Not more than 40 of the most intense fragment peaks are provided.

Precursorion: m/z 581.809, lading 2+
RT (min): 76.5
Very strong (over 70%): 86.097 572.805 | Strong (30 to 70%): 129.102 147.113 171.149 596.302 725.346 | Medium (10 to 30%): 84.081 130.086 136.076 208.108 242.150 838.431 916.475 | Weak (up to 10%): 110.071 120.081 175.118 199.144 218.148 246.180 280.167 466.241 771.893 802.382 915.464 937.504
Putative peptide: QPVLESYQAK
Probability: 99%
Modifications: none | Molecular formula: C52H83N13O17 | Calculated monoisotopic mass: 1161.6030 Da | Matched intensity: 75% | Bond coverage: 6 of 9 | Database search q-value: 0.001 | Protein match: DUF2059 domain-containing protein (PP_1756, Q88M19) | Protein positions: 69-78
Explained peaks: 147.113 y1+ | 218.148 y2+ | 596.302 y5+ | 725.346 y6+ | 838.431 y7+ | 937.504 y8+ | 129.102 y1-H2O+ | 130.086 y1-NH3+ | 208.108 b2-H2O+ | 572.805 p-H2O++ | 84.081 Imm-K-NH3 | 86.097 Imm-L/I | 136.076 Imm-Y

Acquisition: The sample originates from Pseudomonas putida KT2440. Enzymatic digestion was performed using trypsin. Analysis was carried out on LTQ Orbitrap XL.